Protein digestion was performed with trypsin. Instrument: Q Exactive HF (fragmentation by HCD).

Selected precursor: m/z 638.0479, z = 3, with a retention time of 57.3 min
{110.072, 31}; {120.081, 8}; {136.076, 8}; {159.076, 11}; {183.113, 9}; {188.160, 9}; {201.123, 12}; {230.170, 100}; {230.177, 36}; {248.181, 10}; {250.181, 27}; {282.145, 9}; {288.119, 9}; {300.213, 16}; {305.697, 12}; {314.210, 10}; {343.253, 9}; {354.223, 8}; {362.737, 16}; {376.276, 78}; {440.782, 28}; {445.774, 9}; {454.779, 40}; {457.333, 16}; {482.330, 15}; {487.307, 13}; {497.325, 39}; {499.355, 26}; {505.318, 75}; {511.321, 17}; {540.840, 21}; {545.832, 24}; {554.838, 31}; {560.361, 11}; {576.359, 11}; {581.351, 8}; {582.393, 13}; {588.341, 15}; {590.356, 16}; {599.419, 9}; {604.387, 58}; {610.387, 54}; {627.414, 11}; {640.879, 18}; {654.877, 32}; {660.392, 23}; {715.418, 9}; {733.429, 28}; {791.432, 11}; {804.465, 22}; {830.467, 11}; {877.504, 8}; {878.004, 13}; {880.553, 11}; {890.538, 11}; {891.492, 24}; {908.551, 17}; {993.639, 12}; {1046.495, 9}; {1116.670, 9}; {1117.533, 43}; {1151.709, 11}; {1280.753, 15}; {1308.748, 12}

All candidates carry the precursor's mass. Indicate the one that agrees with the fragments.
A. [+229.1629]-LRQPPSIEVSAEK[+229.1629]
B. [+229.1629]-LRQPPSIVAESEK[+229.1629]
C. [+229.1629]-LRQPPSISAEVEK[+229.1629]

(C)

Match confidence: very high, 99%
Ion assignments:
376.28	y1+
505.32	y2+
604.39	y3+
733.43	y4+
804.47	y5+
891.49	y6+
343.25	b1+
499.36	b2+
250.18	b2++
627.41	b3+
314.21	b3++
362.74	b4++
908.55	b6+
454.78	b6++
511.32	b7++
554.84	b8++
590.36	b9++
1308.75	b10+
654.88	b10++
487.31	y2-H2O+
715.42	y4-H2O+
482.33	b2-NH3+
610.39	b3-NH3+
305.70	b3-NH3++
354.22	b4-NH3++
890.54	b6-H2O+
445.77	b6-H2O++
545.83	b8-H2O++
581.35	b9-H2O++
599.42	a3+
880.55	a6+
1280.75	a10+
159.08	int(SA)
183.11	int(SI-H2O)
201.12	int(SI)
282.15	int(PPS)
288.12	int(SAE)
230.17	cleaved tag